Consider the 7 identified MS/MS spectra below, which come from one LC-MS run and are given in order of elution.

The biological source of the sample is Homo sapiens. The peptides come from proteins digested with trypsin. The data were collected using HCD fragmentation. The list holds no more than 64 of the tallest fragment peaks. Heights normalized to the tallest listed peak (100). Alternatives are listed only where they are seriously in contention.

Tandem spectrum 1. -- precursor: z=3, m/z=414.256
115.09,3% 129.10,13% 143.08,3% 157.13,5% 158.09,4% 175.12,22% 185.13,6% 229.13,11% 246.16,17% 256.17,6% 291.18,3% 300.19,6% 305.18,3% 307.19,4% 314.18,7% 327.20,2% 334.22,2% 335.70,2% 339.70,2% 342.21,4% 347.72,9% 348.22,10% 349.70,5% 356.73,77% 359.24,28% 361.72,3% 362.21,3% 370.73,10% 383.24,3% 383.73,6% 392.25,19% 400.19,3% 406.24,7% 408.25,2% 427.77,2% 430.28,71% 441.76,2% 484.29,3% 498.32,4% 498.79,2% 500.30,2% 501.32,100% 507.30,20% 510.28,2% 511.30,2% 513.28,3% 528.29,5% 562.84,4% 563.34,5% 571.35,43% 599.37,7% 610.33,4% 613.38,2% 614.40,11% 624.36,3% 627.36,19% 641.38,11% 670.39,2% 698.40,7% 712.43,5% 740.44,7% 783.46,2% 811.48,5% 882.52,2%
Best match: VKRNELAALAR [very strong]
Calculated monoisotopic mass: 1239.7412 Da
Matched intensity: 69%
Species: Homo sapiens
Matched peaks:
115.09 → internal AA-CO
143.08 → internal AA
157.13 → internal LA-CO
158.09 → y(1)-NH3
175.12 → y(1)
185.13 → internal LA
229.13 → y(2)-NH3
246.16 → y(2)
256.17 → internal LAA
305.18 → b(5)-H2O^2+
314.18 → b(5)^2+
342.21 → y(3)-NH3
359.24 → y(3)
361.72 → b(6)-H2O^2+
362.21 → b(6)-NH3^2+
370.73 → b(6)^2+
400.19 → internal RNE
406.24 → b(7)^2+
408.25 → prec-H2O^3+
430.28 → y(4)
441.76 → b(8)^2+
484.29 → y(5)-NH3
498.32 → b(4)
498.79 → y(9)-NH3^2+
501.32 → y(5)
507.30 → y(9)^2+
513.28 → internal RNEL
528.29 → internal KRNE
562.84 → y(10)-NH3^2+
563.34 → y(10)-NH3^2+ M+1
571.35 → y(10)^2+
599.37 → a(5)
610.33 → b(5)-NH3
614.40 → y(6)
627.36 → b(5)
740.44 → b(6)
811.48 → b(7)
882.52 → b(8)

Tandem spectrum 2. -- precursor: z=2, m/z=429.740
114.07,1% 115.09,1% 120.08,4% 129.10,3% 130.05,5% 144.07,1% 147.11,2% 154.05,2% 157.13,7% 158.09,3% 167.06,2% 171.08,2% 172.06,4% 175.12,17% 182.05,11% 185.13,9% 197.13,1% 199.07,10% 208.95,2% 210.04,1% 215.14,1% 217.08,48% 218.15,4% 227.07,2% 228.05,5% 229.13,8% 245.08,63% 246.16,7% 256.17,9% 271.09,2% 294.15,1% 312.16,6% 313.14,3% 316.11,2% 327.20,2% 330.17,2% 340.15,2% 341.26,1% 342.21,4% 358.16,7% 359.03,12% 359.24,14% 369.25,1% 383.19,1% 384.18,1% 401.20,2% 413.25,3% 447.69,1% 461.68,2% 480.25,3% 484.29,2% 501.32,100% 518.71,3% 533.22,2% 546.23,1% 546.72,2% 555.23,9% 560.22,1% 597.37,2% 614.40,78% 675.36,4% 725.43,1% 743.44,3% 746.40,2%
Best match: N[Deamidated]ELAALAR [very strong]
Calculated monoisotopic mass: 857.4607 Da
Matched intensity: 77%
Species: Homo sapiens
Matched peaks:
157.13 → internal LA-CO
158.09 → y(1)-NH3
175.12 → y(1)
185.13 → internal LA
217.08 → a(2)
227.07 → b(2)-H2O
228.05 → b(2)-NH3
229.13 → y(2)-NH3
245.08 → b(2)
246.16 → y(2)
256.17 → internal LAA
327.20 → internal AALA
330.17 → a(3)
340.15 → b(3)-H2O
342.21 → y(3)-NH3
358.16 → b(3)
359.24 → y(3)
369.25 → internal LAAL
413.25 → y(4)-NH3
484.29 → y(5)-NH3
501.32 → y(5)
597.37 → y(6)-NH3
614.40 → y(6)
725.43 → y(7)-H2O
743.44 → y(7)

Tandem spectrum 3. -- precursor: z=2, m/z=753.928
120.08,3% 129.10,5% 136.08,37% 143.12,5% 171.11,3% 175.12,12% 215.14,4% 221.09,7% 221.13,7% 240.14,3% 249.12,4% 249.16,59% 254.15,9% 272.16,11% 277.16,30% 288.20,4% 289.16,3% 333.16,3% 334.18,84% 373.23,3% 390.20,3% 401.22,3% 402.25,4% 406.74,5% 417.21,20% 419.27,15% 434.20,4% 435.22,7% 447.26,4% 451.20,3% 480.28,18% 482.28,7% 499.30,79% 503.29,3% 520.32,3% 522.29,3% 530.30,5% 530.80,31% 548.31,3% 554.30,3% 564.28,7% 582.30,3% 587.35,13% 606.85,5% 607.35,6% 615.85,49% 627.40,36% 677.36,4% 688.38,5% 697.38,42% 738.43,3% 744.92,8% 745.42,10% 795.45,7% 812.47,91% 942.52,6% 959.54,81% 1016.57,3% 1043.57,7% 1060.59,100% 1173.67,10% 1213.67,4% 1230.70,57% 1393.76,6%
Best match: IYGLTFGQKPNLR [very strong]
Calculated monoisotopic mass: 1505.8354 Da
Matched intensity: 94%
Species: Homo sapiens
Matched peaks:
120.08 → immonium F
136.08 → immonium Y
143.12 → internal GL-CO
171.11 → internal GL
175.12 → y(1)
215.14 → internal LT
221.09 → internal YG
221.13 → internal TF-CO
249.12 → internal TF
249.16 → a(2)
254.15 → internal GLT-H2O
272.16 → internal GLT
277.16 → b(2)
288.20 → y(2)
333.16 → internal FGQ
334.18 → b(3)
402.25 → y(3)
406.74 → y(7)^2+
419.27 → a(4)
434.20 → internal TFGQ
435.22 → internal YGLT
447.26 → b(4)
480.28 → y(8)^2+
482.28 → y(4)-NH3
499.30 → y(4)
520.32 → a(5)
530.30 → b(5)-H2O
530.80 → y(9)^2+
548.31 → b(5)
587.35 → y(10)^2+
606.85 → y(11)-H2O^2+
607.35 → y(11)-H2O^2+ M+1
615.85 → y(11)^2+
627.40 → y(5)
677.36 → b(6)-H2O
688.38 → y(12)-H2O^2+
697.38 → y(12)^2+
738.43 → y(6)-NH3
744.92 → prec-H2O^2+
745.42 → prec-NH3^2+
795.45 → y(7)-NH3
812.47 → y(7)
942.52 → y(8)-NH3
959.54 → y(8)
1043.57 → y(9)-NH3
1060.59 → y(9)
1173.67 → y(10)
1213.67 → y(11)-NH3
1230.70 → y(11)
1393.76 → y(12)

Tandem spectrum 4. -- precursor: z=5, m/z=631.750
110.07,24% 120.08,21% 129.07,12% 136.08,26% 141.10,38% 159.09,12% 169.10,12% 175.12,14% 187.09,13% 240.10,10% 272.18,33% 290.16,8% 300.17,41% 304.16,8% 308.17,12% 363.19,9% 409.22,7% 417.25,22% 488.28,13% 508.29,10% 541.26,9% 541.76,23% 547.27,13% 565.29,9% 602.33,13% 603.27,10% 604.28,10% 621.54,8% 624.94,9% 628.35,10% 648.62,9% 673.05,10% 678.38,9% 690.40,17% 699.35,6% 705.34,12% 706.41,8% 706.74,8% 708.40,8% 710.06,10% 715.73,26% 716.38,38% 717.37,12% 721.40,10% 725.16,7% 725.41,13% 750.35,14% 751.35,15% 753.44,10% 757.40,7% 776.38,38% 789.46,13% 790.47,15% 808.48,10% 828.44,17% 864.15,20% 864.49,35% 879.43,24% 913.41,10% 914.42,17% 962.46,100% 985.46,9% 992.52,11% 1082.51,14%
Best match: EQGIHPLAFQGLKRLHTVHLYNNALER [strong]
Calculated monoisotopic mass: 3153.6948 Da
Matched intensity: 31%
Species: Homo sapiens
Matched peaks:
110.07 → immonium H
120.08 → immonium F
136.08 → immonium Y
175.12 → y(1)
240.10 → b(2)-H2O
304.16 → y(2)
308.17 → internal GIH
417.25 → y(3)
488.28 → y(4)
547.27 → b(5)-H2O
565.29 → y(9)^2+
602.33 → y(5)
628.35 → prec-NH3^5+
699.35 → y(6)-NH3
721.40 → y(18)^3+
757.40 → b(7)-H2O
828.44 → b(8)-H2O
864.15 → y(22)^3+
864.49 → y(22)^3+ M+1
879.43 → y(7)
992.52 → y(8)

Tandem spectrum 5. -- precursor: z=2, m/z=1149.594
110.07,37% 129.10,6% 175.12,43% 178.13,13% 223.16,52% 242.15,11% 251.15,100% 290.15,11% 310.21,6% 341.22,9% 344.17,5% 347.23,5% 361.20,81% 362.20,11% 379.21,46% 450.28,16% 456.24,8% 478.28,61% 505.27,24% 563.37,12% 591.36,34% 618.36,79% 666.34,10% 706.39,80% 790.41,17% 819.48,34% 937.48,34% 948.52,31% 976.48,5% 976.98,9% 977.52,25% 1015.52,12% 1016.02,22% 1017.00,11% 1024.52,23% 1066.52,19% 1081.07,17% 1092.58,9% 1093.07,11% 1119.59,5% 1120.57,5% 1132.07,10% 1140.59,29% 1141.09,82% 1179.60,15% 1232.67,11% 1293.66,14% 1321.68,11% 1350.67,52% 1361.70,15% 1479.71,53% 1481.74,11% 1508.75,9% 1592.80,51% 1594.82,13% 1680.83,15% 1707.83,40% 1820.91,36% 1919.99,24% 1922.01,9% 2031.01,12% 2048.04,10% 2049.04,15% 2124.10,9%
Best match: HLQVLDIEGNLEFGDISKDR [very strong]
Calculated monoisotopic mass: 2297.1652 Da
Matched intensity: 88%
Species: Homo sapiens
Matched peaks:
110.07 → immonium H
175.12 → y(1)
223.16 → a(2)
242.15 → internal LQ
251.15 → b(2)
290.15 → y(2)
341.22 → internal LQV
361.20 → b(3)-H2O
379.21 → b(3)
450.28 → a(4)
456.24 → internal QVLD
478.28 → b(4)
505.27 → y(4)
563.37 → a(5)
591.36 → b(5)
618.36 → y(5)
706.39 → b(6)
790.41 → y(7)
819.48 → b(7)
937.48 → y(8)
948.52 → b(8)
1015.52 → y(18)-H2O^2+
1016.02 → y(18)-NH3^2+
1024.52 → y(18)^2+
1066.52 → y(9)
1081.07 → y(19)^2+
1119.59 → b(10)
1140.59 → prec-H2O^2+
1141.09 → prec-NH3^2+
1179.60 → y(10)
1232.67 → b(11)
1293.66 → y(11)
1350.67 → y(12)
1361.70 → b(12)
1479.71 → y(13)
1592.80 → y(14)
1680.83 → b(15)
1707.83 → y(15)
1820.91 → y(16)
1919.99 → y(17)
2031.01 → y(18)-NH3
2048.04 → y(18)
2049.04 → y(18) M+1
2124.10 → b(19)

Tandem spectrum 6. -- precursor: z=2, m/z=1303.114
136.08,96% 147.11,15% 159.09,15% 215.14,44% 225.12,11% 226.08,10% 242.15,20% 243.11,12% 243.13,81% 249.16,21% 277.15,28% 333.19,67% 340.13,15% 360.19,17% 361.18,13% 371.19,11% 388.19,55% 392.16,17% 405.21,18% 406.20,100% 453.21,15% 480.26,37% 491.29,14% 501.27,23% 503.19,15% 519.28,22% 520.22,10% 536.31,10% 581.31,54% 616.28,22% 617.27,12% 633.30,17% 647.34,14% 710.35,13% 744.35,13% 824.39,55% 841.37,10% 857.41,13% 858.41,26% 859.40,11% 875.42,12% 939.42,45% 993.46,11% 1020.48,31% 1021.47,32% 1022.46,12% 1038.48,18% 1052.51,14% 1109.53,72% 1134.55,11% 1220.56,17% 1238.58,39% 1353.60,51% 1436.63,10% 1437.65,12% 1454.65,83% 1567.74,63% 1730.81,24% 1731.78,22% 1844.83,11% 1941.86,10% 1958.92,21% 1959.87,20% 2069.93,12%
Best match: ELYLQNNYLTDEGLDNETFWK [very strong]
Calculated monoisotopic mass: 2604.2020 Da
Matched intensity: 83%
Species: Homo sapiens
Matched peaks:
136.08 → immonium Y
147.11 → y(1)
159.09 → immonium W
215.14 → a(2)
225.12 → b(2)-H2O
242.15 → internal LQ
243.11 → internal QN
243.13 → b(2)
249.16 → internal LY-CO
277.15 → internal LY
333.19 → y(2)
388.19 → b(3)-H2O
392.16 → internal NNY
405.21 → internal YLQ
406.20 → b(3)
480.26 → y(3)
491.29 → a(4)
501.27 → b(4)-H2O
519.28 → b(4)
520.22 → internal QNNY
581.31 → y(4)
647.34 → b(5)
710.35 → y(5)
744.35 → b(6)-NH3
824.39 → y(6)
857.41 → b(7)-H2O
858.41 → b(7)-NH3
939.42 → y(7)
1020.48 → b(8)-H2O
1021.47 → b(8)-NH3
1038.48 → b(8)
1052.51 → y(8)
1109.53 → y(9)
1134.55 → b(9)-NH3
1220.56 → y(10)-H2O
1238.58 → y(10)
1353.60 → y(11)
1436.63 → y(12)-H2O
1454.65 → y(12)
1567.74 → y(13)
1730.81 → y(14)
1844.83 → y(15)
1941.86 → y(16)-NH3
2069.93 → y(17)-NH3

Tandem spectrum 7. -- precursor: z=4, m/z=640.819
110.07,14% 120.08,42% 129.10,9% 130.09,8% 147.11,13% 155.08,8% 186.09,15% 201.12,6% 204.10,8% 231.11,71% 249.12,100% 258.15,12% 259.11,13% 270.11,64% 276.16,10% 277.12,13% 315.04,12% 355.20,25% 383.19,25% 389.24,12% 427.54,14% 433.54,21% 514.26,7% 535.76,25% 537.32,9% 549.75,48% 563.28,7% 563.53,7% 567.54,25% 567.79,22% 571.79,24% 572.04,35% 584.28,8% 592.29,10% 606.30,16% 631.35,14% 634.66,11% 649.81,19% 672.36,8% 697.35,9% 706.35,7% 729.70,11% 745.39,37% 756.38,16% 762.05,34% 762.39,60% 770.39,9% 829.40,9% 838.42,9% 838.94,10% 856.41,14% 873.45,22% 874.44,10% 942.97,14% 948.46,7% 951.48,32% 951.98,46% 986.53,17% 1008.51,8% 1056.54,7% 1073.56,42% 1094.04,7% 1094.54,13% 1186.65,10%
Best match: EFPGDLPEHTNHLSLQNNQLEK [very strong]
Calculated monoisotopic mass: 2559.2354 Da
Matched intensity: 65%
Species: Homo sapiens
Matched peaks:
110.07 → immonium H
120.08 → immonium F
129.10 → y(1)-H2O
130.09 → y(1)-NH3
147.11 → y(1)
155.08 → internal PG
201.12 → internal LS
249.12 → a(2)
258.15 → y(2)-H2O
259.11 → b(2)-H2O
270.11 → internal PGD
276.16 → y(2)
277.12 → b(2)
383.19 → internal PGDL
389.24 → y(3)
563.28 → b(15)^3+
571.79 → y(20)^4+
572.04 → y(20)^4+ M+1
631.35 → y(5)
634.66 → y(16)^3+
672.36 → y(17)^3+
729.70 → y(19)^3+
745.39 → y(6)
762.05 → y(20)^3+
762.39 → y(20)^3+ M+1
838.42 → y(14)^2+
856.41 → y(7)-NH3
873.45 → y(7)
942.97 → y(16)-NH3^2+
951.48 → y(16)^2+
951.98 → y(16)^2+ M+1
986.53 → y(8)
1056.54 → y(9)-NH3
1073.56 → y(9)
1094.04 → y(19)^2+
1094.54 → y(19)^2+ M+1
1186.65 → y(10)